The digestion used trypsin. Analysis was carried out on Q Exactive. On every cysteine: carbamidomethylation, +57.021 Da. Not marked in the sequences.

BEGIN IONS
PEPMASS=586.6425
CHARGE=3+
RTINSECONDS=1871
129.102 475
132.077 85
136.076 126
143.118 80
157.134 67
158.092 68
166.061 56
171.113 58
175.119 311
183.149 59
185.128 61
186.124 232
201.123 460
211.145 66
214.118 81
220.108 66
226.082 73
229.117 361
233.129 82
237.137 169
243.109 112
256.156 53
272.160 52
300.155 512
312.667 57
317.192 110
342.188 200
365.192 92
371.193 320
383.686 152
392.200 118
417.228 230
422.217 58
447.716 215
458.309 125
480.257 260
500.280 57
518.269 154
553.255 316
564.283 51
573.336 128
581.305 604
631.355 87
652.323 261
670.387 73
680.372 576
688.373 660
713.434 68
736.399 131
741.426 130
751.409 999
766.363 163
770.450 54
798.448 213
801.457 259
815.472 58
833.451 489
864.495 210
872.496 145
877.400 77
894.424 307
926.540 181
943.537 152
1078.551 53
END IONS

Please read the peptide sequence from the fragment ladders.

At charge 3+, a precursor m/z of 586.6425 gives a neutral mass of 1756.906 Da.

With water plus a proton (19.018) as the starting point, the y ladder from the C-terminus reads:
y1 175.119: +156.101 = R
y3 317.192: +142.073 = perhaps A + A
y4 480.257: +163.065 = Y
y5 581.305: +101.048 = T
y6 680.372: +99.067 = V
y7 751.409: +71.037 = A
y8 864.495: +113.086 = L/I
Whole peptide (MH+) minus the last y ion: 893.42 = a gap, left open

Series: b; read from: N-terminus; start: a proton (1.007):
b2 237.137: +236.130 = maybe H + V; order not shown
b3 365.192: +128.055 = Q
b4 422.217: +57.025 = G
b5 553.255: +131.038 = M
b6 652.323: +99.068 = V
b7 766.363: +114.040 = N
b8 894.424: +128.061 = Q
b10 1078.551: +184.127 = maybe A + L/I; order not shown

So far the sequence reads {236.130}QGMVNQLAVTY{142.073}R, with masses in place of the unread parts. Leu and Ile weigh the same, so both are written L.

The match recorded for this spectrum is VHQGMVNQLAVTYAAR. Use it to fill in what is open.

236.130: VH, 236.127 by calculation
142.073: AA, 142.074 by calculation
Peptide mass: 1756.904 Da (calculated).

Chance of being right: 0.99
Annotated peaks:
immonium Y: 136.076
int. AV-28: 143.118
int. LA-28: 157.134
y1-17: 158.092
int. AV: 171.113
y1: 175.119
int. LA: 185.128
int. VN-28: 186.124
int. VT: 201.123
int. VN: 214.118
b2: 237.137
int. NQ: 243.109
int. AVT: 272.160
y3: 317.192
b3: 365.192
b7^2+: 383.686
b4: 422.217
b8^2+: 447.716
y4: 480.257
b5: 553.255
y5-17: 564.283
y5: 581.305
b6: 652.323
y6: 680.372
y7: 751.409
b7: 766.363
y8: 864.495
b8-17: 877.400
b8: 894.424
b10: 1078.551
Probably co-isolated: DIAAIGITNQR (2+), giving b2 229.117, b3 300.155, b4 371.193, y4 518.269, y5 631.355, y6 688.373, y7 801.457, y8 872.496, y9 943.537